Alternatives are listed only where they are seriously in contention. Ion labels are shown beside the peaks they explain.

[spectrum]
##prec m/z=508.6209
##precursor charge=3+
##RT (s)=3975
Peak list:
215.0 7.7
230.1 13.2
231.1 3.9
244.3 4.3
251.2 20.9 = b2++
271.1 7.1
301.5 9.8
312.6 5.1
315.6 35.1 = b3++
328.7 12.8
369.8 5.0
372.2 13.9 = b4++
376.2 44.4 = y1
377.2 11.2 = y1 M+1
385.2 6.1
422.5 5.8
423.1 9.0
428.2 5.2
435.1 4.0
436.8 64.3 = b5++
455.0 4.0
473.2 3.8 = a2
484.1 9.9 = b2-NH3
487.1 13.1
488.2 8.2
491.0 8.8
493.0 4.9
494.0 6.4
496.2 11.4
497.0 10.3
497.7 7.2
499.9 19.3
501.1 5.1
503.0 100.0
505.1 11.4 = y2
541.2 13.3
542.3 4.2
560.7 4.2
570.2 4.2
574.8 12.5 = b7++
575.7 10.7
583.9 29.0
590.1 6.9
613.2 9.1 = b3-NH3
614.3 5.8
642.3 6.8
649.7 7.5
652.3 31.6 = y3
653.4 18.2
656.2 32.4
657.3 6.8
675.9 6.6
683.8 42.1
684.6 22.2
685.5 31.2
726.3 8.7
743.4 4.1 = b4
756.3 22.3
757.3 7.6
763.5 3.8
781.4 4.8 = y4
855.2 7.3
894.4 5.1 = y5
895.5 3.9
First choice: [TMT6plex]-RDELEFEK[TMT6plex]
Certainty: very high, 99%
Modifications: a TMT 6/10/11-plex tag on the N-terminus and a TMT 6/10/11-plex tag on K8; Monoisotopic mass: 1522.8397 Da; Backbone bonds with an ion: 6 of 7; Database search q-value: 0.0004; Observed mass: 1522.841 Da

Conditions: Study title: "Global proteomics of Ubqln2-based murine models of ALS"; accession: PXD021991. The study covers Homo sapiens and Mus musculus. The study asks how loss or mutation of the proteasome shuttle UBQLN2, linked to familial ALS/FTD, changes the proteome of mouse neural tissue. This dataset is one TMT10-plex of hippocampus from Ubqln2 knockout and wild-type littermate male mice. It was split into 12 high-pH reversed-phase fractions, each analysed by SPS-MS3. Conditions of this sample: material: hippocampus; tmt channels: Ubqln2 knockout and wild type littermates mixed; method: TMT10-plex SPS-MS3, Orbitrap Fusion; fraction: 9. The protein sample was treated with trypsin for digestion. Dissociation method: CID. The fragment scans are low resolution (about ±0.5 m/z).